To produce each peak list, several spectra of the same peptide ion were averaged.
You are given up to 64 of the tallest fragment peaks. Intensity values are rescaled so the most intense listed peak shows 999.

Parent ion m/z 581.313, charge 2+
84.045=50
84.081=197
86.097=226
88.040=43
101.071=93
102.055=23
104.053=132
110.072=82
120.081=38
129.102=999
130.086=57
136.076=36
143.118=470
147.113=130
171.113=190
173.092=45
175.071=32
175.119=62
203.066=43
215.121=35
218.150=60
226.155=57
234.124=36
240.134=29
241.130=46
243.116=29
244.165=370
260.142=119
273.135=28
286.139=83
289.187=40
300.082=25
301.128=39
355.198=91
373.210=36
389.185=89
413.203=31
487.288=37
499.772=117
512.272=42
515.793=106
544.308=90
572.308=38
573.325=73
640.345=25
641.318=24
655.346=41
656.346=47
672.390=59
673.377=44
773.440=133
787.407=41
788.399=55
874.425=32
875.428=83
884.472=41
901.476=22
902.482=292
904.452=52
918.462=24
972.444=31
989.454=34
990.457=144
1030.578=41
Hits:
* MKETVTVEPK (firm)
Formula: C50H88N12O17S
Calculated monoisotopic mass: 1160.6111 Da
Matched intensity: 53%
Backbone bonds with an ion: 8 of 9
Protein: Uridine kinase (udk, P0A8F4)
Protein positions: 103-112
Fragment matches:
147.113,y_1
244.165,y_2
373.210,y_3
573.325,y_5
672.390,y_6
773.440,y_7
902.482,y_8
1030.578,y_9
515.793,y_9²⁺
260.142,b_2
389.185,b_3
918.462,b_8
129.102,y_1-H2O
130.086,y_1-NH3
226.155,y_2-H2O
355.198,y_3-H2O
884.472,y_8-H2O
243.116,b_2-NH3
572.308,prec-H2O²⁺
84.045,E-H2O immonium
84.081,K-NH3 immonium
102.055,E immonium
104.053,M immonium

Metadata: Sample organism: Escherichia coli. Acquired with HCD fragmentation.